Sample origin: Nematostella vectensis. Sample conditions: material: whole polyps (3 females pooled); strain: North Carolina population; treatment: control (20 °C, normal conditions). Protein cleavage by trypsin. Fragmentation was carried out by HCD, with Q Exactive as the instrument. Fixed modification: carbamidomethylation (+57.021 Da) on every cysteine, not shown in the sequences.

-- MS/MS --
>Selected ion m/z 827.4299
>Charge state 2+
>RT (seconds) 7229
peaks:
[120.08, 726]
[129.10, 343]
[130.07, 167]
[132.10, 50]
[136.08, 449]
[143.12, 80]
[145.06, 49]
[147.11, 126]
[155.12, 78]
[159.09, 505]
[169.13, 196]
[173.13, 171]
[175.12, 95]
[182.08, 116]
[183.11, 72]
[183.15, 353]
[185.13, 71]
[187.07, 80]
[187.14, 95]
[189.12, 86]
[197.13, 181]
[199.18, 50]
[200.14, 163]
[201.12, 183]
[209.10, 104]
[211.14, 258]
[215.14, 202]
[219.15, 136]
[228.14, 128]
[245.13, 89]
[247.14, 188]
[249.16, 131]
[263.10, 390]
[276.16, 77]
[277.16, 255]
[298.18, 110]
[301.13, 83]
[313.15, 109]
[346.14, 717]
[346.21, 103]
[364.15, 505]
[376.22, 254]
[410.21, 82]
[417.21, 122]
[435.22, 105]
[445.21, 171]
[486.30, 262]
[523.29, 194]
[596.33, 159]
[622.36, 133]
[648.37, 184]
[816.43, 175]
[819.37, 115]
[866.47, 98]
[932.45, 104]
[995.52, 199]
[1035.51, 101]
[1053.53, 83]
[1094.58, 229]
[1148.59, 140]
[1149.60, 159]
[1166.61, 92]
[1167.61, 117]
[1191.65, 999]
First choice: FDTVPVEGSYWILK
Chance of being right: 90%
Modifications: none
Chemical formula: C80H116N16O22
Calculated mass: 1652.8450 Da
Precursor mass error: +0.1 ppm
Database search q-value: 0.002
Source protein: Lipocalin/cytosolic fatty-acid binding domain-containing protein (NEMVEDRAFT_v1g170611, A7SH61)
Precursor neutral mass: 1652.845 Da
Peptide ends: one end was not made by the enzyme
Residues whose order the peaks leave open: F1-D2, P5-V6, E7-L13
Ions assigned: immonium F 120.08; y1-H2O 129.10; immonium Y 136.08; int GS 145.06; y1 147.11; immonium W 159.09; int VP-CO 169.13; int TV-CO 173.13; int TV-H2O 183.11; int EG 187.07; int VP 197.13; int TV 201.12; b2 263.10; int TVP 298.18; b3-H2O 346.14; b3 364.15; b4-H2O 445.21; y10²⁺ 596.33; y8 995.52; y10 1191.65